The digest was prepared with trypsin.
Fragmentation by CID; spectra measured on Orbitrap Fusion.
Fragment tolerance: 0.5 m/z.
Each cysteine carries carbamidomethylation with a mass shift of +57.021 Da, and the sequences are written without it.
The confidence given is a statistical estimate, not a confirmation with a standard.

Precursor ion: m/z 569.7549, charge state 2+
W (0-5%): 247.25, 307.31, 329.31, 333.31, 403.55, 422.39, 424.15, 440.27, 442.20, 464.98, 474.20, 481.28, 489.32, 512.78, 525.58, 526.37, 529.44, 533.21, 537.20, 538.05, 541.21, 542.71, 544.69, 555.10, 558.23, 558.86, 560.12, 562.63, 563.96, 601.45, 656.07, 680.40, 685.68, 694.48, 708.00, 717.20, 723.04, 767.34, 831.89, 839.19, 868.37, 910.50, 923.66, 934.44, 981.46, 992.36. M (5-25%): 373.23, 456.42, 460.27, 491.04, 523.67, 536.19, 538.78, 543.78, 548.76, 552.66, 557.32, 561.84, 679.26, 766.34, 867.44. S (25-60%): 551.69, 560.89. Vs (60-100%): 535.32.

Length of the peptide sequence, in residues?
10 amino acid residues.

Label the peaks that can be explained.
y2	307.31
y5	679.26
y6	766.34
y7	867.44
b4	373.23
b5	460.27
b6	557.32
b9	992.36
b5-H2O	442.20
precursor-H2O++	560.89
b6 isotope	558.23
y5 isotope	680.40
y6 isotope	767.34
y7 isotope	868.37

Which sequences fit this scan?
GTLTSPCDCK
ID confidence: high

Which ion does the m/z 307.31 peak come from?
m/z: 307.31 | Ion: y2 | Description: the last 2 residues (CK), charge 1+